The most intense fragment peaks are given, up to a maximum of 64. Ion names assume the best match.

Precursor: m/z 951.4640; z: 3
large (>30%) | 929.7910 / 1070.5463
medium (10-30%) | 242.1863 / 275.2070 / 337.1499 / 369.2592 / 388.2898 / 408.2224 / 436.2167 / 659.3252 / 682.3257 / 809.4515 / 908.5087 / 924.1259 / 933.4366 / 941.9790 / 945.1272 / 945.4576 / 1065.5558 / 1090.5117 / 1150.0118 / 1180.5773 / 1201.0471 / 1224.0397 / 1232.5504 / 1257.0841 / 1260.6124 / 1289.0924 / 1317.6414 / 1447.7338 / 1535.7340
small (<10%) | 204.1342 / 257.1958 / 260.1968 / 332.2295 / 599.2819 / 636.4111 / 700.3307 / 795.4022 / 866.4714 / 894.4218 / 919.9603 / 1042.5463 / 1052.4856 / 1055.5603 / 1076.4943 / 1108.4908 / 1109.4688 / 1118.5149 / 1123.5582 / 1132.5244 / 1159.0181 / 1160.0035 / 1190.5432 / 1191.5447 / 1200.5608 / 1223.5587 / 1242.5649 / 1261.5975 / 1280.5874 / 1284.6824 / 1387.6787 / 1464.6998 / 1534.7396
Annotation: no assignments
Shortlist: no reliable match
Measured neutral mass: 2851.370 Da

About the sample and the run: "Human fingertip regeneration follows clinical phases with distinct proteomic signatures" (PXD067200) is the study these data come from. Sample source (organism): Homo sapiens. Recorded for this sample: material: wound fluid; clinical group: fingertip amputation wound; treatment: silicone finger cap. Protein cleavage by trypsin. Spectra from Q Exactive HF.